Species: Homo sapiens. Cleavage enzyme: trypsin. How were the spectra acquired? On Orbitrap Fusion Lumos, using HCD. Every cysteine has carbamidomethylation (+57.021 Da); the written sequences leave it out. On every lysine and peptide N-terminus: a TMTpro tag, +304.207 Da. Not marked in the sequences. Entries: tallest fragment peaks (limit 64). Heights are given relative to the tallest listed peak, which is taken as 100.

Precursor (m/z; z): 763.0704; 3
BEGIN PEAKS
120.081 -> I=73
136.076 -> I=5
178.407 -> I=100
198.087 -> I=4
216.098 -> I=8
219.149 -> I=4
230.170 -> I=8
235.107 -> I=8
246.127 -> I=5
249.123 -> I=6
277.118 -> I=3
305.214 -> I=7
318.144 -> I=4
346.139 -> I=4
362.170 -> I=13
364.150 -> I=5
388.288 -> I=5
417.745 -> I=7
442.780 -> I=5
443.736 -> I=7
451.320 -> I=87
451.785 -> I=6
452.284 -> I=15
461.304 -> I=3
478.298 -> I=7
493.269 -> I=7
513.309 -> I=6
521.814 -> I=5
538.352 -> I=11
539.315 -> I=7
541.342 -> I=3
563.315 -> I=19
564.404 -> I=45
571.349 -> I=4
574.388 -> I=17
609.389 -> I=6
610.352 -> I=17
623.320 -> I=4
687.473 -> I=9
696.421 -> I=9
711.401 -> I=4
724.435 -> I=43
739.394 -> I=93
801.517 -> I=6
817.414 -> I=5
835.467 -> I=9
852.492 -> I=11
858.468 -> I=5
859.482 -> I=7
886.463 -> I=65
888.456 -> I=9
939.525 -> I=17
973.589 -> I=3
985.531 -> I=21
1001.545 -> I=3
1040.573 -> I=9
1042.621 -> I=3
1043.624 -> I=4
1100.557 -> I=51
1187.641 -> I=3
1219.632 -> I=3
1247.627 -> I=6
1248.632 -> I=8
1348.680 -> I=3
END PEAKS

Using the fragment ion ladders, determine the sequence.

Charge 3+ and m/z 763.0704 put the neutral mass of the precursor at 2286.189 Da.

The y series is read from the C-terminus and starts from water plus a proton (19.018):
y1 451.320: +432.302 = K(+304.21)
y2 564.404: +113.084 = L/I
y3 724.435: +160.031 = C(+57.02)
y4 852.492: +128.057 = Q
y5 939.525: +87.033 = S
y6 1040.573: +101.048 = T
y7 1187.641: +147.068 = F
From the last y ion to the intact peptide (MH+): 1099.56 = a gap, left open

From the N-terminus, the b series, with one proton (1.007) as its origin:
b1 452.284: +451.277 = F with the terminal +304.21
b2 539.315: +87.031 = S
b3 610.352: +71.037 = A
b4 739.394: +129.042 = E
b5 886.463: +147.069 = F
b6 985.531: +99.068 = V
b7 1100.557: +115.026 = D
b8 1247.627: +147.070 = F
b9 1348.680: +101.053 = T

Peptide match FSAEFVDFTSQCLK; calc. mass 2286.185 Da. Caveat: nothing in these steps tells L from I.

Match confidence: confident
Annotated peaks: {"F immonium": 120.081, "int SQ-H2O": 198.087, "int SQ": 216.098, "int FT": 249.123, "int EF": 277.118, "whole tag": 305.214, "int DFT-H2O": 346.139, "int FVD": 362.170, "int DFT": 364.150, "y1": 451.320, "b1": 452.284, "b2": 539.315, "y2": 564.404, "b3": 610.352, "a4": 711.401, "y3": 724.435, "b4": 739.394, "y4-NH3": 835.467, "y4": 852.492, "a5": 858.468, "b5": 886.463, "y5": 939.525, "b6": 985.531, "y6": 1040.573, "b7": 1100.557, "y7": 1187.641, "a8": 1219.632, "b8": 1247.627, "b8 isotope": 1248.632, "b9": 1348.680}